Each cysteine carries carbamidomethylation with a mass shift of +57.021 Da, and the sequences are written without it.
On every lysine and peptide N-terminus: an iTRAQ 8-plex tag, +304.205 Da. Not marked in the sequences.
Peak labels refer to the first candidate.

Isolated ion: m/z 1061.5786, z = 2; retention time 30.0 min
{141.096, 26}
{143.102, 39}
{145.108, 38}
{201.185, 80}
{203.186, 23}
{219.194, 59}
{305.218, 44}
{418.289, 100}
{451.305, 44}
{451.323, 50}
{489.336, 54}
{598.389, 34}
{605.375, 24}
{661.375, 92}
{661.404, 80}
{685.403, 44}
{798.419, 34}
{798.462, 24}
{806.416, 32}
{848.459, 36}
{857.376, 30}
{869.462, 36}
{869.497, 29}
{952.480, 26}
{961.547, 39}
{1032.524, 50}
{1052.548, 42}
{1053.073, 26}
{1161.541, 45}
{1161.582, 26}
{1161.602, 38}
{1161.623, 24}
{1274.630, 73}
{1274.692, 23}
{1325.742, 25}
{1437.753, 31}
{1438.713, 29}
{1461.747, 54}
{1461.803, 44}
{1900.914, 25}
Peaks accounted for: 451.323 is y1, 598.389 is y2, 685.403 is y3, 961.547 is y5, 1461.747 is y9, 418.289 is b1, 489.336 is b2, 661.375 is b4, 869.462 is b6, 1032.524 is b7, 1161.582 is b8, 1274.692 is b9, 1437.753 is b10, 1052.548 is parent-H2O++, 1053.073 is parent-NH3++
Putative peptide: LAGDHAYEIYSFK - 0.99
Molecular formula: C85[13C]14H148N22[15N]2O27 | Cleavages seen: 10 of 12 | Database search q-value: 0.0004 | Measured neutral mass: 2121.143 Da | Residues whose order the peaks leave open: G3-D4, H5-A6

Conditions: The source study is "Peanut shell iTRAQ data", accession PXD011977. Sampled organism(s): Arachis hypogaea. Experimental condition: run type: fraction series; material: shell; extract: high-pH reversed-phase peptide fraction; itraq channels: mixed treatment conditions. Digestion was done with trypsin. Mass spectrometer: TripleTOF 5600.